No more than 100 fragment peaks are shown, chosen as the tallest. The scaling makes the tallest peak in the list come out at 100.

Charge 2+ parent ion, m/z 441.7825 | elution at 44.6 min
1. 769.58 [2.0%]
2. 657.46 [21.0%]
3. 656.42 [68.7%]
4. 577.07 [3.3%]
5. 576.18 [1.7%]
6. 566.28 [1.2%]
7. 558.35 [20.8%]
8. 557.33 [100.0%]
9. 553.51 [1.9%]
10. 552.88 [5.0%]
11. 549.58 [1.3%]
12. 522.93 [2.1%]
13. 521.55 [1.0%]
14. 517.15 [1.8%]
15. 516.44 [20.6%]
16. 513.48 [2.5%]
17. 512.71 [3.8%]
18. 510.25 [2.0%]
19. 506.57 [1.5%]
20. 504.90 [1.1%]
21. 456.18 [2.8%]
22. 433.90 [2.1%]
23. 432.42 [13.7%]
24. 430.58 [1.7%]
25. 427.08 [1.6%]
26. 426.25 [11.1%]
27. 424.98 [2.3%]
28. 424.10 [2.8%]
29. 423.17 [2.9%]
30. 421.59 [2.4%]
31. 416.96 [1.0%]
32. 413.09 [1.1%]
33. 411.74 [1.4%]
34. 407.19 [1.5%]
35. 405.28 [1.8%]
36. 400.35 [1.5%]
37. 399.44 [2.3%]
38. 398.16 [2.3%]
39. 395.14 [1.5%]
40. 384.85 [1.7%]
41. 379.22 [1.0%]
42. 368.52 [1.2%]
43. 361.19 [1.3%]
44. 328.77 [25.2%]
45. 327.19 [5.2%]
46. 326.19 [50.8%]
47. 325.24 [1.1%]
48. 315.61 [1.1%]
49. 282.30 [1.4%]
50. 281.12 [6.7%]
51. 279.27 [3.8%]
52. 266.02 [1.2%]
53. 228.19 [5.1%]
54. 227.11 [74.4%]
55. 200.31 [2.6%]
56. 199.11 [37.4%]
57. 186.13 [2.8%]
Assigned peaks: y4 557.33, y4++ 279.27, y5 656.42, y5++ 328.77, b2 227.11, b3 326.19, b4 423.17, a2 199.11, precursor-H2O++ 432.42, y4 13C 558.35, y5 13C 657.46
Candidate: LIVPWVR, probability 0.85
Theoretical neutral mass: 881.5487 Da | Precursor error: +2.0 ppm | Intensity explained: 77% | Bond coverage: 3 of 6 | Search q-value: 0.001 | Source protein: Uncharacterized protein (Tb05.45E22.690, Q57Z13) | Position in protein: 247-253 | Taxon: Trypanosoma brucei | Neutral mass: 881.550 Da

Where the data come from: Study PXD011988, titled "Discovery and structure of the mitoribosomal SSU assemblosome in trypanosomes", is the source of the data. Origin (species): Trypanosoma brucei brucei TREU927. The sample: strain: TREU927; material: affinity-purified mitoribosomal small subunit assembly intermediate. Protein cleavage by trypsin. Run on LTQ Orbitrap Elite. Fragments were measured at unit resolution, so match them within 0.5 m/z.